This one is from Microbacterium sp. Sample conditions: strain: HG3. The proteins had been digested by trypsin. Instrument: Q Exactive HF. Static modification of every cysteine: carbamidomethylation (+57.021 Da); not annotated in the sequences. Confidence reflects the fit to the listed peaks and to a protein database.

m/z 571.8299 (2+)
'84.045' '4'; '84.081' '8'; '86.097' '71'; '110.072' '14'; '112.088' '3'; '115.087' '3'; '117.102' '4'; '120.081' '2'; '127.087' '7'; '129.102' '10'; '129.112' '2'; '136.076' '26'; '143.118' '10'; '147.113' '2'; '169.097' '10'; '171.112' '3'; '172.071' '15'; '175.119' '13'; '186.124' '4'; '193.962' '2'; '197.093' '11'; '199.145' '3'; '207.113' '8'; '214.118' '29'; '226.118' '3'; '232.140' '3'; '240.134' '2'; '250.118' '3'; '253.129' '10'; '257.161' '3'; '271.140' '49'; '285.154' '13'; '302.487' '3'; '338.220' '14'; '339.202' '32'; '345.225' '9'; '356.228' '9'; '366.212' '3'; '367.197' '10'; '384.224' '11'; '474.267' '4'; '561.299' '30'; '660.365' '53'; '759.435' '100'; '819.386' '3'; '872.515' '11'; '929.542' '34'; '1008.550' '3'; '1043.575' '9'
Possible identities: {"VNGIVVSELGR": "99%"}
Molecular formula: C49H87N15O16
Bond coverage: 10 of 10
Measured neutral mass: 1141.645 Da
Identified fragments:
'84.045' '4' (imm(E-H2O)); '84.081' '8' (?); '86.097' '71' (imm(L/I)); '110.072' '14' (?); '112.088' '3' (imm(R-NH3)); '115.087' '3' (?); '117.102' '4' (?); '120.081' '2' (?); '127.087' '7' (?); '129.102' '10' (?); '129.112' '2' (imm(R)); '136.076' '26' (?); '143.118' '10' (GI-CO internal); '147.113' '2' (?); '169.097' '10' (?); '171.112' '3' (GI internal); '172.071' '15' (NG internal); '175.119' '13' (y1); '186.124' '4' (a2); '193.962' '2' (?); '197.093' '11' (b2-NH3); '199.145' '3' (VV internal); '207.113' '8' (?); '214.118' '29' (b2); '226.118' '3' (?); '232.140' '3' (y2); '240.134' '2' (?); '250.118' '3' (?); '253.129' '10' (b3-H2O); '257.161' '3' (?); '271.140' '49' (b3); '285.154' '13' (NGI internal); '302.487' '3' (?); '338.220' '14' (?); '339.202' '32' (?); '345.225' '9' (y3); '356.228' '9' (a4); '366.212' '3' (b4-H2O); '367.197' '10' (b4-NH3); '384.224' '11' (b4); '474.267' '4' (y4); '561.299' '30' (y5); '660.365' '53' (y6); '759.435' '100' (y7); '819.386' '3' (?); '872.515' '11' (y8); '929.542' '34' (y9); '1008.550' '3' (?); '1043.575' '9' (y10)